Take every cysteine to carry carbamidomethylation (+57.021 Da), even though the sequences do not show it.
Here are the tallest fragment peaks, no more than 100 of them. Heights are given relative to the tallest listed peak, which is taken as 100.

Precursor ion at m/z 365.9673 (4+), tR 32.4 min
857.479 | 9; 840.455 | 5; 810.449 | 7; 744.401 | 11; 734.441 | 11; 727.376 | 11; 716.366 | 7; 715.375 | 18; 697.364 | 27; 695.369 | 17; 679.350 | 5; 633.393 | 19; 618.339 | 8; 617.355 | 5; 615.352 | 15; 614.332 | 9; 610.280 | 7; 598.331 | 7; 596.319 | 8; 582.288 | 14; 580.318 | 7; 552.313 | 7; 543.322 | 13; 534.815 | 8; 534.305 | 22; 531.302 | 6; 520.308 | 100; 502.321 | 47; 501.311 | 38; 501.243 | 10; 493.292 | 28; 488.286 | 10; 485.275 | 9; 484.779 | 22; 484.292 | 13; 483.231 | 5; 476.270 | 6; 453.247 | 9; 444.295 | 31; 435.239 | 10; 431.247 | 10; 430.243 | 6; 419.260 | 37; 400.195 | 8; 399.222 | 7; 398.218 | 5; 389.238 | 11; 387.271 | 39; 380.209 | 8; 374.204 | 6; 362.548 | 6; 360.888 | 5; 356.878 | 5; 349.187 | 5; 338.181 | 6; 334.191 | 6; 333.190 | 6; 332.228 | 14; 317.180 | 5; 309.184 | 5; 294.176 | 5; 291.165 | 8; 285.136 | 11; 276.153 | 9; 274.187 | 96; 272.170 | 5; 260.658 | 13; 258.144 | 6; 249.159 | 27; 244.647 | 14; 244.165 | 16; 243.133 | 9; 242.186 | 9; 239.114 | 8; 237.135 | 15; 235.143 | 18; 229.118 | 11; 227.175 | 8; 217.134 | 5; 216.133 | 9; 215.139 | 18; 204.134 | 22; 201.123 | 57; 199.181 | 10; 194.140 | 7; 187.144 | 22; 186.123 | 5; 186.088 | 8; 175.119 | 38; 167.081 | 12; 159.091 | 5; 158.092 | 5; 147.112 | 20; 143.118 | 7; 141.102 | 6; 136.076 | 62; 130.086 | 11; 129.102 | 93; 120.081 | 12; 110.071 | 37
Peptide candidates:
1. LYVHTLTITSKGK [0.99]
Modified residues: none
Chemical formula: C67H113N17O19
Calculated mass: 1459.8399 Da
Mass error: +0.2 ppm
Bonds covered: 9 of 12
Protein match: GPI-anchor transamidase component PIGT (PIGT, Q969N2)
Protein positions: 395-407
Organism: Homo sapiens
Measured neutral mass: 1459.840 Da
Order not shown by the fragments: L1-V3, H4-T5
Peaks accounted for: 110.07 = imm. H, 129.10 = y1-18, 130.09 = y1-17, 136.08 = imm. Y, 147.11 = y1, 186.12 = y2-18, 204.13 = y2, 249.16 = a2, 260.66 = y5^2, 317.18 = int. TSK, 332.23 = y3, 338.18 = int. VHT, 362.55 = y10^3, 374.20 = int. TSKG, 400.20 = int. YVH, 419.26 = y4, 453.25 = int. HTLT, 501.24 = int. YVHT, 520.31 = y5, 543.32 = y10^2, 596.32 = b5-18, 614.33 = b5, 633.39 = y6, 734.44 = y7, 810.45 = b7-18

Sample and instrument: Sampled organism(s): Homo sapiens. The digestion used trypsin. Peptides were fragmented with HCD.